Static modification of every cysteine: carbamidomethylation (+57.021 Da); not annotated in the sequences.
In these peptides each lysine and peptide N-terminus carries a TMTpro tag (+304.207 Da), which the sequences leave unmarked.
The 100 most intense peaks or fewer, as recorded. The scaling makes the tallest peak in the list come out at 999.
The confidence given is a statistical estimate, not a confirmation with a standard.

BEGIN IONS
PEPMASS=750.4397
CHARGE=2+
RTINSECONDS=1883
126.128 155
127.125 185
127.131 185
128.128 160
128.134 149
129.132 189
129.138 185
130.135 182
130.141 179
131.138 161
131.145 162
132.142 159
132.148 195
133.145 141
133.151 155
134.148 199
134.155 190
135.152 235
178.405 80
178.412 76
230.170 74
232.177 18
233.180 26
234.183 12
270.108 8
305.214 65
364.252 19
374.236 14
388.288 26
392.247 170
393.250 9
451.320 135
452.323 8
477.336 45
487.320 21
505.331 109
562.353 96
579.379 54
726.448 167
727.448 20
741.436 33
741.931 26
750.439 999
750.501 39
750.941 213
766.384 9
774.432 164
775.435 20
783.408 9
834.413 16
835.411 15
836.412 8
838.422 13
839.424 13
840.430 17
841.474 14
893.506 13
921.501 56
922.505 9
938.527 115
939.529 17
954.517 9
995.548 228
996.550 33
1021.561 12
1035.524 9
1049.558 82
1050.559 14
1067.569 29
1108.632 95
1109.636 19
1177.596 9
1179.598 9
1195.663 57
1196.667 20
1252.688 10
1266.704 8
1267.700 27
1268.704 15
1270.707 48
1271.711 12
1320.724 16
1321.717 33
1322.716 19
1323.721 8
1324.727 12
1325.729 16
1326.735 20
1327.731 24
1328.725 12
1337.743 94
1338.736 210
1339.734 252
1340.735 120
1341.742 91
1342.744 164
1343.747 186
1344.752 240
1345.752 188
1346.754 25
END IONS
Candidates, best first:
1. SIGPDFQK (99%)
Elemental formula: C56[13C]14H112N12[15N]4O19
Theoretical neutral mass: 1498.8641 Da
Error: +0.5 ppm
Share of listed intensity explained: 72%
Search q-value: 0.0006
Protein: Calponin-2 (CNN2, Q99439)
Location: 45-52
Taxon: Homo sapiens
Termini: one end was not made by the enzyme
Residues whose order the peaks leave open: none
Matched peaks:
mz,ion
126.128,reporter
127.125,reporter
127.131,reporter
128.128,reporter
128.134,reporter
129.132,reporter
129.138,reporter
130.135,reporter
130.141,reporter
131.138,reporter
131.145,reporter
132.142,reporter
132.148,reporter
133.145,reporter
133.151,reporter
134.148,reporter
134.155,reporter
135.152,reporter
270.108,internal-GPD
305.214,intact tag
364.252,a1+
392.247,b1+
393.250,b1+ 13C
451.320,y1+
452.323,y1+ 13C
477.336,a2+
487.320,b2-H2O+
505.331,b2+
562.353,b3+
579.379,y2+
726.448,y3+
727.448,y3+ 13C
741.436,p-H2O++
741.931,p-H2O++ 13C
750.439,p++
750.941,p++ 13C
774.432,b5+
775.435,b5+ 13C
841.474,y4+
893.506,a6+
921.501,b6+
922.505,b6+ 13C
938.527,y5+
939.529,y5+ 13C
995.548,y6+
996.550,y6+ 13C
1021.561,a7+
1049.558,b7+
1050.559,b7+ 13C
1108.632,y7+
1109.636,y7+ 13C

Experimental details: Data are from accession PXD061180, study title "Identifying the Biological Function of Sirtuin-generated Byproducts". Organism(s): Homo sapiens. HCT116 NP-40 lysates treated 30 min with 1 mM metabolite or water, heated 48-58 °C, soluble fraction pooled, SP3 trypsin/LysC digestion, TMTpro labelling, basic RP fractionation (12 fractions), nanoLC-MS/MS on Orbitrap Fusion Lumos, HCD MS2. Enzyme used for proteolysis: trypsin. Instrument: Orbitrap Fusion Lumos (fragmentation by HCD).